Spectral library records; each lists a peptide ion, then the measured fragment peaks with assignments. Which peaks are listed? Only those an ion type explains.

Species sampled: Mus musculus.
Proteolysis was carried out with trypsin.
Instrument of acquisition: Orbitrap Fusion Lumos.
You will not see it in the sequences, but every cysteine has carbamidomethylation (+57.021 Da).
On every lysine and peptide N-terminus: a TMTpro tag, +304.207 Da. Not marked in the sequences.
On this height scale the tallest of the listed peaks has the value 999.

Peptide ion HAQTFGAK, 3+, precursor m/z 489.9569
110.071[168] [Imm-H],
120.081[161] [Imm-F],
200.103[31] [int(AQ)],
205.097[26] [int(FG)],
212.103[39] [int(QT-H2O)],
221.640[362] [b1++],
230.113[37] [int(QT)],
305.214[245] [intact tag],
414.278[163] [a1],
442.273[576] [b1],
451.319[999] [y1],
485.315[58] [a2],
513.310[465] [b2],
522.357[131] [y2],
579.378[372] [y3],
613.374[150] [a3],
641.368[299] [b3],
724.405[258] [b4-H2O],
726.445[105] [y4],
742.415[54] [b4],
827.493[46] [y5]
Est. probability: 99%

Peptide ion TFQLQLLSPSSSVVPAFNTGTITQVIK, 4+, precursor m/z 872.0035
120.080[103] [Imm-F],
157.097[28] [int(SP-CO)],
167.081[32] [int(SP-H2O)],
169.097[76] [int(PA)],
185.091[59] [int(SP)],
197.128[43] [int(VP)],
201.123[37] [int(LS)],
212.102[19] [int(TQ-H2O)],
230.113[53] [int(TQ)],
242.149[119] [int(QL)],
254.113[70] [int(SPS-H2O)],
262.118[23] [int(FN)],
268.163[31] [int(VPA)],
272.123[58] [int(SPS)],
305.214[54] [intact tag],
314.207[27] [int(LLS)],
316.165[62] [int(PAF)],
329.181[29] [int(TQV)],
359.156[73] [int(SPSS)],
406.260[104] [b1],
430.207[106] [int(PAFN)],
451.319[574] [y1],
458.223[89] [int(PSSSV)],
531.255[39] [int(PAFNT)],
553.329[207] [b2],
557.291[77] [int(PSSSVV)],
564.403[679] [y2],
653.393[44] [a3],
663.471[252] [y3],
681.387[999] [b3],
766.475[30] [a4],
774.503[43] [y4-NH3],
791.529[83] [y4],
794.471[685] [b4],
892.576[249] [y5],
894.534[54] [a5],
922.529[807] [b5],
1005.659[56] [y6],
1007.615[45] [a6],
1035.613[625] [b6],
1106.704[25] [y7],
1148.697[296] [b7],
1163.727[52] [y8],
1217.715[73] [b8-H2O],
1235.728[247] [b8],
1264.772[33] [y9],
1693.974[103] [y13]
Est. probability: 99%